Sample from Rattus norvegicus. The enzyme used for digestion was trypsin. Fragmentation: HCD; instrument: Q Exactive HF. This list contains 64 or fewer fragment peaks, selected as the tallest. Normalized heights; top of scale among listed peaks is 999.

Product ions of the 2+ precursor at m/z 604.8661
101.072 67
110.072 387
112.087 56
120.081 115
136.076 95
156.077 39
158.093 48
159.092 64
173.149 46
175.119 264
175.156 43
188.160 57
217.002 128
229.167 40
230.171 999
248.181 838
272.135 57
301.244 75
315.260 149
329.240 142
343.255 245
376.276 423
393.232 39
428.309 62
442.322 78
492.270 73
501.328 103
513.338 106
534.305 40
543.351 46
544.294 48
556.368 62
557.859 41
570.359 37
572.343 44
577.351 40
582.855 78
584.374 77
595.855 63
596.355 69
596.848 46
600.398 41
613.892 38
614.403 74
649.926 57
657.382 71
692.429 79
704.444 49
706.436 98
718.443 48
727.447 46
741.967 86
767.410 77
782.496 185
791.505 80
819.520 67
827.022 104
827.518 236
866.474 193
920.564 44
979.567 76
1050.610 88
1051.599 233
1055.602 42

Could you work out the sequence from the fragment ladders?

With a charge of 2+, the precursor at m/z 604.8661 amounts to 1207.718 Da as a neutral molecule.

y ions: C-terminus first, starting mass water plus a proton (19.018):
y1 175.119: +156.101 = R
y? 767.410: +592.291 = a gap, not read here
y? 866.474: +99.064 = V
MH+ - last y ion: 342.25 = L/I with the terminal +229.16

b series (read from the N-terminus; start 1.007, a proton):
b1 343.255: +342.248 = L/I with the terminal +229.16
b2 442.322: +99.067 = V
b4 706.436: +264.114 = a gap that may be T + Y (this step gives no order)
b5 819.520: +113.084 = L/I
b6 920.564: +101.044 = T
From the final b ion to the whole peptide (MH+ minus water): 270.15 = a gap that may be N + R (this step gives no order)

Given the precursor mass, the b ion at 920.564 and the y ion at 175.119 break bonds that are 114.05 apart: N

Putting the steps together: (+229.16)-LV[264.114 Da]LTNR. This is not a full sequence. L stands for leucine or isoleucine, which have the same mass.

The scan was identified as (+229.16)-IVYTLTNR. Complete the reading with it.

264.114 = YT (calculated 264.111)
The whole peptide comes to 1207.713 Da, against 1207.718 measured.

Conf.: 99%
Peak assignments: [(230.17, "whole tag"), (175.12, "y1"), (343.26, "b1"), (866.47, "y7"), (315.26, "a1"), (706.44, "b4"), (136.08, "Imm-Y"), (442.32, "b2"), (767.41, "y6"), (596.36, "precursor-NH3^2"), (819.52, "b5"), (595.86, "precursor-H2O^2"), (272.14, "y2-NH3"), (112.09, "Imm-R-NH3"), (158.09, "y1-NH3"), (920.56, "b6")]